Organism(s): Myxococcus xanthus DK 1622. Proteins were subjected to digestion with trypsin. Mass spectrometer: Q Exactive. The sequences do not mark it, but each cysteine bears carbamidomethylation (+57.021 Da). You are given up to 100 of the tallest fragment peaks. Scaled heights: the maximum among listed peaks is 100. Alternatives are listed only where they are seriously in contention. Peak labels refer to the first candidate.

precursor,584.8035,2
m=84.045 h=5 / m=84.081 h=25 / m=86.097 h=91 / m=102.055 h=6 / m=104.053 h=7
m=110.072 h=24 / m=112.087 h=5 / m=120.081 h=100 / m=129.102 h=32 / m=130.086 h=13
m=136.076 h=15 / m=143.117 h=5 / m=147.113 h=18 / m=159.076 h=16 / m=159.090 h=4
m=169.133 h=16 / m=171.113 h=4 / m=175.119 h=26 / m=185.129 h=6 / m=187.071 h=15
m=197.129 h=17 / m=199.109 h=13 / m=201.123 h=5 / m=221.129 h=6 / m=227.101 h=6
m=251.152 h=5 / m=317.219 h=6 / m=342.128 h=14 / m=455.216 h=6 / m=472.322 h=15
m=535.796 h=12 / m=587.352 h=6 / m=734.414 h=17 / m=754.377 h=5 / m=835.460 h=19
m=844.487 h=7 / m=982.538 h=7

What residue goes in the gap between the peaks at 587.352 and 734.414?
The distance between the peaks is 147.062, which fits the residue mass of phenylalanine (F), 147.068.

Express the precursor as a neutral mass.
Using (m/z − 1.00728) × 2, the mass is 1167.592 Da.

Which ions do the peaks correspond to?
120.08 immonium F; 86.10 immonium L/I; 175.12 y1; 835.46 y7; 734.41 y6; 159.08 a2; 187.07 b2; 472.32 y4; 982.54 y8; 587.35 y5; 185.13 internal AL; 112.09 immonium R-NH3

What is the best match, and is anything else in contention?
* DAFTFDALLR 0.99

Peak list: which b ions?
b2.

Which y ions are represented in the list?
y1, y4, y5, y6, y7 and y8.